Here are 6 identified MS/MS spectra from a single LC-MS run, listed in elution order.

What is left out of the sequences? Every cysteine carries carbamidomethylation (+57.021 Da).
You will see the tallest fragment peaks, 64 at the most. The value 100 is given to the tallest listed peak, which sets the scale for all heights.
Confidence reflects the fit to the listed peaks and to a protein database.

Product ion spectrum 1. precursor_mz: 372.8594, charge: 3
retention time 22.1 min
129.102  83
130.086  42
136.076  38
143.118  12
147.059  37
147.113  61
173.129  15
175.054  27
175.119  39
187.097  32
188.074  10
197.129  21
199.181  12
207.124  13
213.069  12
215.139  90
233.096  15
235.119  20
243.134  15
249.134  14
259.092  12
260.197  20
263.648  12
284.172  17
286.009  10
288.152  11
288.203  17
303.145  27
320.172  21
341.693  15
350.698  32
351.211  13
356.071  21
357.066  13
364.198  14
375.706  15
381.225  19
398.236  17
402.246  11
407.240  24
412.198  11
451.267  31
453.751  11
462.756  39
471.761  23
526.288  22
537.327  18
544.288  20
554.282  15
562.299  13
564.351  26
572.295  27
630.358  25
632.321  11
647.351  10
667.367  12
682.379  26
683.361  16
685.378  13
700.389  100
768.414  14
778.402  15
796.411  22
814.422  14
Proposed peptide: (+43.01)-MEIYRPHK
Estimated confidence: 99%
Modified residues: carbamylation on the N-terminus
Precursor mass error: +1.6 ppm
Neutral mass: 1115.556 Da
Residues the ladder does not order: none
Peak identities:
y(1)-H2O 129.102
y(1)-NH3 130.086
immonium Y 136.076
a(1) 147.059
y(1) 147.113
b(1) 175.054
y(2) 284.172
y(5)²⁺ 350.698
y(3)-NH3 364.198
y(3) 381.225
y(6)²⁺ 407.240
y(7)-H2O²⁺ 462.756
y(7)²⁺ 471.761
y(4) 537.327
int(YRPH) 554.282
int(EIYR) 562.299
y(5)-NH3 683.361
y(5) 700.389

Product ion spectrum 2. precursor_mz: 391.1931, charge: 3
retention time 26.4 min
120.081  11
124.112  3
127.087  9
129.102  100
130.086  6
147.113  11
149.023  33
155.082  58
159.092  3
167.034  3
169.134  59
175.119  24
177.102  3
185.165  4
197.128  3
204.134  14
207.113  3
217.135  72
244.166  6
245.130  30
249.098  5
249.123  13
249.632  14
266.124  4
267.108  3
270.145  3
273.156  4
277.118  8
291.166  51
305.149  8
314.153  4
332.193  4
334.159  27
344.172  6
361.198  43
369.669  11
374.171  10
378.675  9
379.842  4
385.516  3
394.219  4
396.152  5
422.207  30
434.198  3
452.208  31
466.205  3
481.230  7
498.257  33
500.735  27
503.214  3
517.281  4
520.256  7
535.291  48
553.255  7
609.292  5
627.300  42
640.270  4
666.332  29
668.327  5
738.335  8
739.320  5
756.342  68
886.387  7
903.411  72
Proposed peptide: (+43.01)-KPFEEHWR
Estimated confidence: 95%
Modified residues: carbamylation on the N-terminus
Precursor mass error: +0.4 ppm
Taxon: Homo sapiens
Neutral mass: 1170.557 Da
Residues the ladder does not order: none
Peak identities:
immonium F 120.081
immonium W 159.092
y(1) 175.119
y(3)²⁺ 249.632
y(4)-H2O²⁺ 305.149
y(4)²⁺ 314.153
y(7)³⁺ 334.159
y(2)-NH3 344.172
y(2) 361.198
y(5)-H2O²⁺ 369.669
int(PFE) 374.171
y(5)²⁺ 378.675
precursor-NH3³⁺ 385.516
int(EEH) 396.152
y(6)²⁺ 452.208
y(3)-NH3 481.230
y(3) 498.257
y(7)²⁺ 500.735
int(PFEE) 503.214
y(4)-H2O 609.292
y(4) 627.300
int(PFEEH) 640.270
y(5)-H2O 738.335
y(5)-NH3 739.320
y(5) 756.342
y(6)-NH3 886.387
y(6) 903.411

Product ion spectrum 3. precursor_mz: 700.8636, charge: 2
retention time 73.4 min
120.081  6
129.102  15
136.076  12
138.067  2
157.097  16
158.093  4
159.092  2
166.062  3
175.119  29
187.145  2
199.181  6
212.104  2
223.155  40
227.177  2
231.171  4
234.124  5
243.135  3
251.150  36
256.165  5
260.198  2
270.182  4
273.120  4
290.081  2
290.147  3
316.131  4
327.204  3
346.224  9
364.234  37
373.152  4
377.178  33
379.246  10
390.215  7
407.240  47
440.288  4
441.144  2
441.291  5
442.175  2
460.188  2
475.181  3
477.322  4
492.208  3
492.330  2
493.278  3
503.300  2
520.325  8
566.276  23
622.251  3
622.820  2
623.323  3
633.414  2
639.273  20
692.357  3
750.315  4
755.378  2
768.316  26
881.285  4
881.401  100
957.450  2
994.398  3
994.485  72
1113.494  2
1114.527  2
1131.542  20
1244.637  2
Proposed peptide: (+43.01)-LLHILEFDSDR
Estimated confidence: 99%
Modified residues: carbamylation on the N-terminus
Precursor mass error: +2.2 ppm
Taxon: Homo sapiens
Neutral mass: 1399.713 Da
Residues the ladder does not order: none
Peak identities:
immonium F 120.081
a(1) 129.102
b(1) 157.097
y(1)-NH3 158.093
y(1) 175.119
int(IL-CO) 199.181
int(LH-CO) 223.155
int(IL) 227.177
int(LE) 243.135
int(LH) 251.150
b(2) 270.182
y(2)-NH3 273.120
y(2) 290.147
int(LHI) 364.234
y(3) 377.178
a(3) 379.246
b(3) 407.240
y(4)-NH3 475.181
int(LHIL) 477.322
y(4) 492.208
a(4) 492.330
int(HILE) 493.278
b(4) 520.325
y(9)²⁺ 566.276
y(5)-NH3 622.251
y(10)²⁺ 622.820
y(10)²⁺+i 623.323
b(5) 633.414
y(5) 639.273
y(6) 768.316
y(7) 881.401
y(8) 994.485
y(9)-NH3 1114.527
y(9) 1131.542
y(10) 1244.637

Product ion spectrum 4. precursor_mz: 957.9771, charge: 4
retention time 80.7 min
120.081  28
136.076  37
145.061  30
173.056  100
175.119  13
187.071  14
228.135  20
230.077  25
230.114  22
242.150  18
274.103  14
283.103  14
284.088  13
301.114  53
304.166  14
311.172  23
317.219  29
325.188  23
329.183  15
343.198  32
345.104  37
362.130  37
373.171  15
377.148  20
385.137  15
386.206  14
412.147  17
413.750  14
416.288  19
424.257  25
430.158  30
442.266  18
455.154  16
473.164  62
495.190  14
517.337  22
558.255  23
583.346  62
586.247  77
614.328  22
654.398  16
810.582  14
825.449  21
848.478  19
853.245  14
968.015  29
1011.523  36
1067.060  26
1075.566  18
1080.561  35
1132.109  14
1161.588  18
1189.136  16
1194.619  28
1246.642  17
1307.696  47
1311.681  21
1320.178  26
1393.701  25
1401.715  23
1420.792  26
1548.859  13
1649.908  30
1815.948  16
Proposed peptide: (+43.01)-EGDQIVGATIYFDNLQSGEVTQLLNTMGHHTVGLK
Estimated confidence: 99%
Modified residues: carbamylation on the N-terminus
Precursor mass error: +0.1 ppm
Taxon: Homo sapiens
Neutral mass: 3827.879 Da
Residues the ladder does not order: V6-I10, G18-V20, T26-M27, G28-H29, G33-K35
Peak identities:
immonium F 120.081
immonium Y 136.076
a(1) 145.061
b(1) 173.056
int(GE) 187.071
int(NL) 228.135
b(2) 230.077
int(TQ) 230.114
int(QI) 242.150
int(SGE) 274.103
int(GDQ) 301.114
int(LQS-H2O) 311.172
y(3) 317.219
int(TQL-H2O) 325.188
int(LQS) 329.183
int(TQL) 343.198
b(3) 345.104
int(SGEV) 373.171
int(FDN) 377.148
int(LQSG) 386.206
y(4) 416.288
int(VTQL) 442.266
b(4)-H2O 455.154
b(4) 473.164
y(5) 517.337
a(5) 558.255
b(5) 586.247
y(6) 654.398
y(15)²⁺ 825.449
y(8) 848.478
y(18)²⁺ 968.015
y(19)²⁺ 1011.523
y(20)-NH3²⁺ 1067.060
y(20)²⁺ 1075.566
y(10) 1080.561
y(21)²⁺ 1132.109
y(22)²⁺ 1189.136
y(11) 1194.619
y(23)²⁺ 1246.642
y(12) 1307.696
y(24)-NH3²⁺ 1311.681
y(24)²⁺ 1320.178
y(25)²⁺ 1401.715
y(13) 1420.792
y(14) 1548.859
y(15) 1649.908

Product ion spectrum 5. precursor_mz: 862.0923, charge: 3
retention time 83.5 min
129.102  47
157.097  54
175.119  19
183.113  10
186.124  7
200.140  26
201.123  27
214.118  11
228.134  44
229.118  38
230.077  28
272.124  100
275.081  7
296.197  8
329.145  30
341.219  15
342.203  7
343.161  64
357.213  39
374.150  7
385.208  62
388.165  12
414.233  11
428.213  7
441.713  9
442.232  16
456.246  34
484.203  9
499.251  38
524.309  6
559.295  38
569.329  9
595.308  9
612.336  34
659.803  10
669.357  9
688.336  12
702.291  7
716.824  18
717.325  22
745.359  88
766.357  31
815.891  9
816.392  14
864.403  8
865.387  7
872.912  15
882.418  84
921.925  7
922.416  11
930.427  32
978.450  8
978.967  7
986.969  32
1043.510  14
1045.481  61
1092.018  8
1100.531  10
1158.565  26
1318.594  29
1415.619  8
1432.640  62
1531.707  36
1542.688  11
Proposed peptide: (+43.01)-LDINLLDNVVNCLYHGEGAQQR
Estimated confidence: 99%
Modified residues: carbamylation on the N-terminus
Precursor mass error: +2.0 ppm
Taxon: Homo sapiens
Neutral mass: 2583.255 Da
Residues the ladder does not order: G18-Q21
Peak identities:
a(1) 129.102
b(1) 157.097
y(1) 175.119
int(NV-CO) 186.124
int(IN-CO) 200.140
int(DI-CO) 201.123
int(NV) 214.118
int(IN) 228.134
int(DI) 229.118
int(DN) 230.077
b(2) 272.124
int(NC) 275.081
int(DNV) 329.145
int(INL) 341.219
int(LLD) 342.203
int(DIN) 343.161
a(3) 357.213
int(VNC) 374.150
b(3) 385.208
int(NCL) 388.165
int(DNVV) 428.213
y(8)²⁺ 441.713
int(LDNV) 442.232
int(DINL) 456.246
b(4) 499.251
y(5) 559.295
b(5)-NH3 595.308
b(5) 612.336
y(11)²⁺ 659.803
y(6) 688.336
y(12)²⁺ 716.824
y(12)²⁺+i 717.325
y(7) 745.359
y(13)²⁺ 766.357
y(14)²⁺ 815.891
y(14)²⁺+i 816.392
y(8)-H2O 864.403
y(8)-NH3 865.387
y(15)²⁺ 872.912
y(8) 882.418
y(16)²⁺ 930.427
y(17)-NH3²⁺ 978.450
y(17)²⁺ 986.969
y(18)²⁺ 1043.510
y(9) 1045.481
y(19)-NH3²⁺ 1092.018
y(19)²⁺ 1100.531
y(10) 1158.565
y(11) 1318.594
y(12)-NH3 1415.619
y(12) 1432.640
y(13) 1531.707

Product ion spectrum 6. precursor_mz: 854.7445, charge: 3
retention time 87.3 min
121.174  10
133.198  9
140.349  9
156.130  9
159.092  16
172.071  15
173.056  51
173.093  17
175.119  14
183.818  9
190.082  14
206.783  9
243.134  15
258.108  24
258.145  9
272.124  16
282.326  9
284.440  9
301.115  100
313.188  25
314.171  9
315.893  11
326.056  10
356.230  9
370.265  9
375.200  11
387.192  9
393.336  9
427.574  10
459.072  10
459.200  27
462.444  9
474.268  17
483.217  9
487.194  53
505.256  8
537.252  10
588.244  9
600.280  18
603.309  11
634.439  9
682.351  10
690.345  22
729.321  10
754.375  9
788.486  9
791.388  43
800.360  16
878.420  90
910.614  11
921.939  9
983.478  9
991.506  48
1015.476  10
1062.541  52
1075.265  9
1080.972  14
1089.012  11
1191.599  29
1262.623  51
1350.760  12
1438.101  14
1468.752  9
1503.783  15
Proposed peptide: (+43.01)-EQWLEAMQGAIAEALSTSEVAER
Estimated confidence: 99%
Modified residues: carbamylation on the N-terminus
Precursor mass error: +1.9 ppm
Taxon: Homo sapiens
Neutral mass: 2561.212 Da
Residues the ladder does not order: M7-Q8, G9-I11, A21-E22
Peak identities:
immonium W 159.092
b(1) 173.056
y(1) 175.119
int(LE) 243.134
int(AEA) 272.124
b(2) 301.115
int(GAIA) 313.188
int(LEA) 314.171
y(3) 375.200
y(7)-H2O²⁺ 387.192
a(3) 459.200
y(4) 474.268
b(3) 487.194
b(4) 600.280
y(5) 603.309
y(6) 690.345
b(5) 729.321
y(7) 791.388
b(6) 800.360
y(8) 878.420
y(9) 991.506
y(10) 1062.541
y(11) 1191.599
y(12) 1262.623
y(15) 1503.783

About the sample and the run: The analysed material came from Homo sapiens. Sample conditions: clinical group: histologically normal; time: adult; material: monocytes; extract: basic reversed-phase peptide fractionation; method: basic reversed-phase fractionation, LTQ Orbitrap Elite; fraction: 02. Proteolysis: trypsin. For these spectra the fragmentation method was HCD.